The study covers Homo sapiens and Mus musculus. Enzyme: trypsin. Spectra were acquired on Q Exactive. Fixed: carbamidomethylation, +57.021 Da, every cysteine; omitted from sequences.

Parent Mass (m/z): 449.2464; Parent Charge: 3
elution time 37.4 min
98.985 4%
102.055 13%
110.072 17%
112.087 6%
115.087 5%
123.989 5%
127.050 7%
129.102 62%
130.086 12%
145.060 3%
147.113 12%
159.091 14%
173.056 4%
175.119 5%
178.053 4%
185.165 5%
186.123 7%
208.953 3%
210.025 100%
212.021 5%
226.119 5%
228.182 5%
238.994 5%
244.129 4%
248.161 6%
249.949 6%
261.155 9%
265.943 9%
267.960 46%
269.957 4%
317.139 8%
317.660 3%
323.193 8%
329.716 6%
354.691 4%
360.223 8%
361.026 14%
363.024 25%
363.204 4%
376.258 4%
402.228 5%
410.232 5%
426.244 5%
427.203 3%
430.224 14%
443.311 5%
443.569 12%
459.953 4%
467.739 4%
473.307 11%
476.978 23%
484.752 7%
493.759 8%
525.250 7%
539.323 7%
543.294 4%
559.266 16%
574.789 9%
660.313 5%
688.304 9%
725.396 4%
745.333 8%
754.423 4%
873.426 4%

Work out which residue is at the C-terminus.
K, that is, lysine.

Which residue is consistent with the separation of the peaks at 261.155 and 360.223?
They sit 99.068 apart, and that matches valine (V) (residue mass 99.068).

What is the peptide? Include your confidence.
{"RCLEEGKLVNK": "99%"}

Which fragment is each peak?
m/z 102.055: imm. E
m/z 112.087: imm. R-17
m/z 129.102: y1-18
m/z 130.086: y1-17
m/z 147.113: y1
m/z 244.129: y2-17
m/z 261.155: y2
m/z 317.139: b2
m/z 329.716: y6(2+)
m/z 360.223: y3
m/z 402.228: a3
m/z 430.224: b3
m/z 443.569: prec-17(3+)
m/z 473.307: y4
m/z 484.752: b8-18(2+)
m/z 493.759: b8(2+)
m/z 543.294: b9(2+)
m/z 559.266: b4
m/z 660.313: a5
m/z 688.304: b5
m/z 745.333: b6
m/z 873.426: b7